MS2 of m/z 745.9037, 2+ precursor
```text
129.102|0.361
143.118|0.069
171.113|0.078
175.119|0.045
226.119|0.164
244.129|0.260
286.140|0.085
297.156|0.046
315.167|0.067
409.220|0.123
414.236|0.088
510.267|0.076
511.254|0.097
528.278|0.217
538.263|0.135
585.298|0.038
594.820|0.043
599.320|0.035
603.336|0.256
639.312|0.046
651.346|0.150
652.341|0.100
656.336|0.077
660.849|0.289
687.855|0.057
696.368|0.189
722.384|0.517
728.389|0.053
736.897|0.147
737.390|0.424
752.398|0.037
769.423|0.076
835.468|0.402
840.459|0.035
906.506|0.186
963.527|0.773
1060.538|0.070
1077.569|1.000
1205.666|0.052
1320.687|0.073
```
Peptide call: VADKNGAIALEFSR
Reliability: confident
Elemental formula: C65H107N19O21
Calculated monoisotopic mass: 1489.7889 Da
Share of listed intensity explained: 91%
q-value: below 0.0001
Source protein: PKD/Chitinase domain-containing protein (Celly_2489, F0RI25)
Position in protein: 246-259
Order not fixed by the main ion series: F12-S13
Identified fragments: 175.119 is y1; 409.220 is y3; 538.263 is y4; 651.346 is y5; 722.384 is y6; 835.468 is y7; 906.506 is y8; 963.527 is y9; 1077.569 is y10; 1205.666 is y11; 603.336 is y11++; 1320.687 is y12; 660.849 is y12++; 696.368 is y13++; 171.113 is b2; 286.140 is b3; 414.236 is b4; 528.278 is b5; 585.298 is b6; 656.336 is b7; 769.423 is b8; 840.459 is b9; 1060.538 is y10-NH3; 594.820 is y11-NH3++; 652.341 is y12-NH3++; 687.855 is y13-NH3++; 510.267 is b5-H2O; 511.254 is b5-NH3; 639.312 is b7-NH3; 752.398 is b8-NH3; 143.118 is a2; 736.897 is precursor-H2O++; 737.390 is precursor-NH3++; 244.129 is int. DK; 315.167 is int. ADK

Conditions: Species in the dataset: Cellulophaga lytica and Pseudosulfitobacter pseudonitzschiae. The sample: material: cells from agar colonies; medium: RMAR agar (1.2% agar). Protease used: trypsin. Instrument: Orbitrap Exploris 480; fragmentation: HCD.